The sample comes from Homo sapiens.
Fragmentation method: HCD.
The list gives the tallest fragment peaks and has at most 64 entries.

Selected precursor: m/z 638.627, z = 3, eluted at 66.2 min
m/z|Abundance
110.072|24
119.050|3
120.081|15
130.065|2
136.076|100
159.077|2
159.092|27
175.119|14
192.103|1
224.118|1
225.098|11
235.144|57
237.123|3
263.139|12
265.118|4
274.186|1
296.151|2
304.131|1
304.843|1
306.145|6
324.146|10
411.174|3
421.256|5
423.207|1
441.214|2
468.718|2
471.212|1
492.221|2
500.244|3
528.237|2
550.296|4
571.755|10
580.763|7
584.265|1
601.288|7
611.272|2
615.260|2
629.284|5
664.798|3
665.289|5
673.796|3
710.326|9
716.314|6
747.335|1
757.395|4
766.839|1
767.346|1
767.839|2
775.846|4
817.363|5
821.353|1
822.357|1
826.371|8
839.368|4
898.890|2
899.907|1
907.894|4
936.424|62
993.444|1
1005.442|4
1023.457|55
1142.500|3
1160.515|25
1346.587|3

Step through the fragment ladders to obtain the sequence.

At charge 3+, a precursor m/z of 638.627 gives a neutral mass of 1912.859 Da.

y series | from C-terminus | start H2O + H+ (19.018):
y1 175.119: +156.101 = R
y2 274.186: +99.067 = V
y3 421.256: +147.070 = F
y4 550.296: +129.040 = E
y5 710.326: +160.030 = C(+57.02)
y6 839.368: +129.042 = E
y7 936.424: +97.056 = P
y8 1023.457: +87.033 = S
y9 1160.515: +137.058 = H
y10 1346.587: +186.072 = W
Subtracting the last y ion from MH+: 567.28 = a gap, not read here

That gives [gap 567.28]WHSPEC[+57.0215]EFVR; these steps do not settle the rest.

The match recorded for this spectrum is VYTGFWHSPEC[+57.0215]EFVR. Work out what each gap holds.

VYTGF accounts for the 567.28 gap (calc. 567.269).
The peptide's calculated mass is 1912.857 Da.

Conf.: secure, 99%
Peak labels:
175.12: y1 +R
274.19: y2 +V
421.26: y3 +F
550.30: y4 +E
710.33: y5 +C[+57.0215]
839.37: y6 +E
936.42: y7 +P
468.72: y7++
1023.46: y8 +S
1160.52: y9 +H
580.76: y9++
1346.59: y10 +W
673.80: y10++
747.34: y11++ +F
775.85: y12++ +G
826.37: y13++ +T
907.89: y14++ +Y
263.14: b2 +VY
821.35: y6-H2O
822.36: y6-NH3
1005.44: y8-H2O
1142.50: y9-H2O
571.76: y9-H2O++
664.80: y10-H2O++
665.29: y10-NH3++
766.84: y12-H2O++
817.36: y13-H2O++
898.89: y14-H2O++
235.14: a2
159.08: int TG
225.10: int HS
237.12: int YT-CO
265.12: int YT
296.15: int WH-CO
306.15: int TGF
324.15: int WH
411.17: int WHS
471.21: int FWH
492.22: int TGFW
528.24: int GFWH
110.07: immonium H
120.08: immonium F
136.08: immonium Y
159.09: immonium W
767.35: y12-H2O++ M+1